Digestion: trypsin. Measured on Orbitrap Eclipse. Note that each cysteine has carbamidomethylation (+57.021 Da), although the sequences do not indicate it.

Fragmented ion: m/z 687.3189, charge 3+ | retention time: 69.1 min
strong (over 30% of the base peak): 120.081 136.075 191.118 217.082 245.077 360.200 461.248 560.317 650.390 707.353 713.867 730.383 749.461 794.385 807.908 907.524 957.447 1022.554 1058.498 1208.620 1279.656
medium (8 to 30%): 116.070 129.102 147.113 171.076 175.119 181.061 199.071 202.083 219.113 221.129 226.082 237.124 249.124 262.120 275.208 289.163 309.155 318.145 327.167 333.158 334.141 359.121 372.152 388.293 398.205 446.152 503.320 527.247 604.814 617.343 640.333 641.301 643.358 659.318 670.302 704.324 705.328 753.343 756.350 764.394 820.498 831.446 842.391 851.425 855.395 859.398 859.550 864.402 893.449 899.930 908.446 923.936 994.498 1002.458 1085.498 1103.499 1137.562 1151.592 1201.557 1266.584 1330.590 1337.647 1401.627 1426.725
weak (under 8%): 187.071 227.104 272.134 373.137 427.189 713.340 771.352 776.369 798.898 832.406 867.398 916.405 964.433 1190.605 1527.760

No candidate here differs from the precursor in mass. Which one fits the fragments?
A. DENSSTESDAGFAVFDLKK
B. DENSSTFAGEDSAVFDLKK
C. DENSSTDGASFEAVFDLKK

Selected: B, DENSSTFAGEDSAVFDLKK.

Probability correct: 99%
Annotation:
ion	m/z
y1	147.113
y2	275.208
y3	388.293
y4	503.320
y5	650.390
y6	749.461
y7	820.498
y8	907.524
y9	1022.554
y10	1151.592
y11	1208.620
y11²⁺	604.814
y12	1279.656
y12²⁺	640.333
y13	1426.725
y13²⁺	713.867
y14	1527.760
y14²⁺	764.394
y15²⁺	807.908
y16²⁺	851.425
y17²⁺	908.446
b2	245.077
b3	359.121
b4	446.152
y1-H2O	129.102
y11-H2O	1190.605
y15-H2O²⁺	798.898
y17-NH3²⁺	899.930
a2	217.082
internal AGED	373.137
imm. F	120.081